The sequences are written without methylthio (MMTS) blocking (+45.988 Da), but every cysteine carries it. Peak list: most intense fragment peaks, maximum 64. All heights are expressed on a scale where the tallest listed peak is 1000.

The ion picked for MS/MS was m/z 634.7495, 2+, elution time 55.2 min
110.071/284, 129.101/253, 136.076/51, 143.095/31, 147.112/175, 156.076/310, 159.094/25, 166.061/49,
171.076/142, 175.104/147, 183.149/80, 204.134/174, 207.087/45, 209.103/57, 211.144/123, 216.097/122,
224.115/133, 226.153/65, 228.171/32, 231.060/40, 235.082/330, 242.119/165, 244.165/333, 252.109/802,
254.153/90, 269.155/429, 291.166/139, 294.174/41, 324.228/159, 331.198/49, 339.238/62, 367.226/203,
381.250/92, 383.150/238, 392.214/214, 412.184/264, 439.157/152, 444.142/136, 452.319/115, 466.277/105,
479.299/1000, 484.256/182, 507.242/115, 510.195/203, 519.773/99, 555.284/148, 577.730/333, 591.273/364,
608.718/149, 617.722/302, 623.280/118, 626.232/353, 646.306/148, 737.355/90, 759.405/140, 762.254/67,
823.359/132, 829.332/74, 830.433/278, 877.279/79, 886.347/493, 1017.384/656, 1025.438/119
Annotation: 147.112 y1 | 204.134 y2 | 291.166 y3 | 392.214 y4 | 507.242 y5 | 737.355 y7 | 886.347 y8 | 1017.384 y9 | 577.730 y10++ | 252.109 b2 | 383.150 b3 | 762.254 b6 | 877.279 b7 | 129.101 y1-H2O | 235.082 b2-NH3 | 224.115 a2 | 626.232 parent-NH3++ | 110.071 imm(H)
First choice: NHMCMVDTSGK - 0.99
Modified residues: only the fixed ones | Calculated mass: 1267.4818 Da | Precursor error: +2.1 ppm | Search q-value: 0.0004 | Protein match: EGF-like domain-containing protein (HPBE_LOCUS13416, A0A183FXV5) | Position in protein: 119-129 | Species: Heligmosomoides polygyrus | Neutral mass: 1267.484 Da | Residues whose order the peaks leave open: M5-V6

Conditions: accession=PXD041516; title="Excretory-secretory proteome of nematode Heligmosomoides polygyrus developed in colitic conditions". The sample originates from Heligmosomoides polygyrus bakeri. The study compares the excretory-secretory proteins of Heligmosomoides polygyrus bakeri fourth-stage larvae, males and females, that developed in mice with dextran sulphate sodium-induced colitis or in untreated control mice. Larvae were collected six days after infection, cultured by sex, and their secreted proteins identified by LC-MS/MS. Recorded for this sample: material: excretory-secretory products; time: L4 stage (6 days post infection). Proteolytic enzyme: trypsin. Tandem mass spectra were obtained on LTQ Orbitrap Elite.